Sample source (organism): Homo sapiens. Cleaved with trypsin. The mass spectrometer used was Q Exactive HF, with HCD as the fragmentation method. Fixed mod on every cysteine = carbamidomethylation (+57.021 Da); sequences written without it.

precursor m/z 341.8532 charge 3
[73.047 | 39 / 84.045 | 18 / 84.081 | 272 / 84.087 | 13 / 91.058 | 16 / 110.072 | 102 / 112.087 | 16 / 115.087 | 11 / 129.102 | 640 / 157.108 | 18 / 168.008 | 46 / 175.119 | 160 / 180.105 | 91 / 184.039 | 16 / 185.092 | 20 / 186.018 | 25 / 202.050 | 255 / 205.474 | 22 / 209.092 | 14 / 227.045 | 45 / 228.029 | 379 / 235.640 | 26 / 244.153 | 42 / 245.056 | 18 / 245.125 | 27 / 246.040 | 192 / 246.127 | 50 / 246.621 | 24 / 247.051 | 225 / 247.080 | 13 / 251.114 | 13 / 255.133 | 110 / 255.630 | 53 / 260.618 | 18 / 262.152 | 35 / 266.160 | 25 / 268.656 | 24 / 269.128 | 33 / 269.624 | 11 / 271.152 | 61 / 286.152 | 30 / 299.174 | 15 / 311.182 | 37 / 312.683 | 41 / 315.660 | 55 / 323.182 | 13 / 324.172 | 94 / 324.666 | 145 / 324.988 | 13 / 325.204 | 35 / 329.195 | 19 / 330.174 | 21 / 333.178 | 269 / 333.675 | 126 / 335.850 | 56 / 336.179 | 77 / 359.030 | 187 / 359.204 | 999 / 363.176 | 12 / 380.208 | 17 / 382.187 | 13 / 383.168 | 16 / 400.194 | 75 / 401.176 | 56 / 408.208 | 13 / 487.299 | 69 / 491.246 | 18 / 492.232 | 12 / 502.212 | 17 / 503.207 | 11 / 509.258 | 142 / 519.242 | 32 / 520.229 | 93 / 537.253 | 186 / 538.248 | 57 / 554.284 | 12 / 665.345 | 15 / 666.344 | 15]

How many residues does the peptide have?
It has 8 residues.

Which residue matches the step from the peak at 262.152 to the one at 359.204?
The peaks are 97.052 apart, matching proline (P) with residue mass 97.053.

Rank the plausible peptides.
ERNHKPSR
ID confidence: near certain

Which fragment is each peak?
359.20 → y3
84.08 → imm K-NH3
333.18 → b5²⁺
537.25 → b4
175.12 → y1
324.67 → b5-NH3²⁺
509.26 → a4
110.07 → imm H
324.17 → b5-H2O²⁺
520.23 → b4-NH3
180.11 → y3²⁺
336.18 → precursor-NH3³⁺
400.19 → b3
487.30 → y4
271.15 → internal RN
335.85 → precursor-H2O³⁺
244.15 → y4²⁺
312.68 → y5²⁺
262.15 → y2
269.13 → b4²⁺
519.24 → b4-H2O
286.15 → b2
245.13 → y2-NH3
235.64 → y4-NH3²⁺
266.16 → internal HK
185.09 → internal PS
84.05 → imm E-H2O
157.11 → y1-H2O
260.62 → b4-NH3²⁺
112.09 → imm R-NH3
383.17 → b3-NH3
665.35 → b5
408.21 → internal RNH
382.19 → b3-H2O